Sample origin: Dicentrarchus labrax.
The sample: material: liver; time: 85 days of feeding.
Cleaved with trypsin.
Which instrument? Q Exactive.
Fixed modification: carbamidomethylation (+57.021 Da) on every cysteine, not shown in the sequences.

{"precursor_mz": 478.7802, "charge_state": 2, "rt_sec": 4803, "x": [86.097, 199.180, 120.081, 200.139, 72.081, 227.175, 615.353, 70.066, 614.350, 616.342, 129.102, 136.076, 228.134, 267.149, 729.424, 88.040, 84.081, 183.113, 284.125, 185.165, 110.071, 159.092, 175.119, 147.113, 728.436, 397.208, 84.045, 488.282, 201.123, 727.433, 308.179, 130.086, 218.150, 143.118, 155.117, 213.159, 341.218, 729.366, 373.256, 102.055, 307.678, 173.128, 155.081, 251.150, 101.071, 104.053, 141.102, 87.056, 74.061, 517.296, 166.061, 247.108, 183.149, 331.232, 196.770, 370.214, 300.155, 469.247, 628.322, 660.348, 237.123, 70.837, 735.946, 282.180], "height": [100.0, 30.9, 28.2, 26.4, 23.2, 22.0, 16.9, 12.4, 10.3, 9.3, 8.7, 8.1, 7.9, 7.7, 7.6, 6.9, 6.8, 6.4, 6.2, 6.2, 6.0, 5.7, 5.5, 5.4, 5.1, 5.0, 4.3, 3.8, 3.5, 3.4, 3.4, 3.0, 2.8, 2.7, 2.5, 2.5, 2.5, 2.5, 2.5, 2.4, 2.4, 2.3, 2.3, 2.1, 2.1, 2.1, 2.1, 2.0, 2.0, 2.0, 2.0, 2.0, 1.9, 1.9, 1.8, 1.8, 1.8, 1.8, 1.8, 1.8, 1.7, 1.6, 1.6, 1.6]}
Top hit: INLQIEAR (0.50); or NLLQDVVR (0.10); or anything else (0.40)
The evidence is split between these peptides.
Neutral mass: 955.546 Da
Annotation, taking the likeliest candidate: y1 +R = 175.119 | y4 +IEA = 488.282 | y5 +Q = 616.342 | y6 +L = 729.424 | b2 +IN = 228.134 | b3 +L = 341.218 | a2 = 200.139 | E-H2O immonium = 84.045 | L/I immonium = 86.097 | N immonium = 87.056 | Q immonium = 101.071 | E immonium = 102.055